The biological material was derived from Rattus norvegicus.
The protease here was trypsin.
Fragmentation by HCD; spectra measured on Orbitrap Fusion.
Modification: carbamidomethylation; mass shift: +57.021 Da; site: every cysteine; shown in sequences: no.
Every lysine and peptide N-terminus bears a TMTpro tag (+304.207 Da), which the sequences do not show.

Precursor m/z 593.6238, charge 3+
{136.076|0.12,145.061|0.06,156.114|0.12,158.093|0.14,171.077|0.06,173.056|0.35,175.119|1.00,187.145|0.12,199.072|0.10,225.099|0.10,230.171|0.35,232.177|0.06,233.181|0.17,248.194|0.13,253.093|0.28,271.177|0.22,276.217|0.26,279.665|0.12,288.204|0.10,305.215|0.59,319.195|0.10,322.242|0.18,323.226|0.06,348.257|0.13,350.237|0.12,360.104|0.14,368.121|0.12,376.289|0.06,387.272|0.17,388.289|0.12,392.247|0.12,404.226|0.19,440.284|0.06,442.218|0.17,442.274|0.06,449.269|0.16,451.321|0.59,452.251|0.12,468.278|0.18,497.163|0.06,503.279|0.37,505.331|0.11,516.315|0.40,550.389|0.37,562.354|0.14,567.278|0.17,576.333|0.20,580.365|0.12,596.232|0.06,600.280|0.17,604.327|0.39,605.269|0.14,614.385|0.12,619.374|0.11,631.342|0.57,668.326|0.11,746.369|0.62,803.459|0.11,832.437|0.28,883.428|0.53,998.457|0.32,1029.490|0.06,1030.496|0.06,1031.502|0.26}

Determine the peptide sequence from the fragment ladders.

The uncharged mass of the precursor at m/z 593.6238 (3+) is 1777.850 Da.

y series, read from the C-terminus, starting from water plus a proton (19.018):
y1 175.119: +156.101 = R
y2 288.204: +113.085 = L/I
y3 387.272: +99.068 = V
y4 516.315: +129.043 = E
y5 631.342: +115.027 = D
y6 746.369: +115.027 = D
y7 883.428: +137.059 = H
y8 998.457: +115.029 = D
Subtract the last y ion from the whole peptide (MH+): 780.40 = a stretch of undetermined residues

The b-ion series, read from the N-terminus, with a start of 1.007 (one proton):
b1 452.251: +451.244 = M(+15.99) with the terminal +304.21
b2 567.278: +115.027 = D
b3 668.326: +101.048 = T

The complement of y 998.457 lies 113.08 from b 668.326: L/I

The matching sequence is M[+15.9949]DTIDHDDEVIR, which has a calculated mass of 1777.848 Da. Caveat: nothing in these steps tells L from I.

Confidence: 99%
Fragment annotation: y1-17 (158.093), y1 (175.119), y2-17 (271.177), y2 (288.204), tag ion (305.215), int(DDE) (360.104), int(DHD) (368.121), y3 (387.272), y7^2 (442.218), b1 (452.251), int(HDDE) (497.163), b2-64 (503.279), y4 (516.315), b2 (567.278), b3-64 (604.327), y5 (631.342), b3 (668.326), y6 (746.369), b5-64 (832.437), y7 (883.428), y8 (998.457)